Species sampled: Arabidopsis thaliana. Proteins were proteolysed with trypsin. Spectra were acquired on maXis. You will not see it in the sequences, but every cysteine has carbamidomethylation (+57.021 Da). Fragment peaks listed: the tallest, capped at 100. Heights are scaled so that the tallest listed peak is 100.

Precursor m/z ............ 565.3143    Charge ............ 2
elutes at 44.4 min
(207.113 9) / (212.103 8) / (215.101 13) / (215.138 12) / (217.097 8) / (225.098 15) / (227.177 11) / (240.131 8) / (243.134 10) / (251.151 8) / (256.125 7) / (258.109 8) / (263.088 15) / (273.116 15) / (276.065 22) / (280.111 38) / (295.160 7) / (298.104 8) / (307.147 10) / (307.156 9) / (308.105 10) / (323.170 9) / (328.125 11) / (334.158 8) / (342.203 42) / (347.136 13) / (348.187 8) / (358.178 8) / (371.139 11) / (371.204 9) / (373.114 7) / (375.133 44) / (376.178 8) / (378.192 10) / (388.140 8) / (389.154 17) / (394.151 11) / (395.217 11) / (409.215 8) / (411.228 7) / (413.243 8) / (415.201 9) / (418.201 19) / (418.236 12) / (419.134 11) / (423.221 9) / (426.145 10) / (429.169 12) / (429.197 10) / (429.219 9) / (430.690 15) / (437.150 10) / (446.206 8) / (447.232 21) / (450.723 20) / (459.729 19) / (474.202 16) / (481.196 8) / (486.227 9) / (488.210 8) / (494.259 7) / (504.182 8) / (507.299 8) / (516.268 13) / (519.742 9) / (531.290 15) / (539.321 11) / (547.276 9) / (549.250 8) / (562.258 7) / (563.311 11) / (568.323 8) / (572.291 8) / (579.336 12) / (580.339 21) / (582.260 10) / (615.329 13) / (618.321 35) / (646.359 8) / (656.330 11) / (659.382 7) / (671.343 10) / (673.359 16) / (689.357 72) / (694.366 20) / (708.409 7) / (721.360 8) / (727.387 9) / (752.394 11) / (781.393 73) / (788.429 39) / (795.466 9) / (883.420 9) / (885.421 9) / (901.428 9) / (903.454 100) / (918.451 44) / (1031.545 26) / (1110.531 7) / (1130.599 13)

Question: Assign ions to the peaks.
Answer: 227.177 (b2), 273.116 (y2-NH3), 342.203 (b3), 418.201 (y4), 531.290 (y5), 618.321 (y6), 671.343 (y7-H2O), 689.357 (y7), 788.429 (y8), 903.454 (y9)

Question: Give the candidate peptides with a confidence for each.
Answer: LLDVASIGADR [firm]

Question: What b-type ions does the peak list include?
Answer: b2 and b3.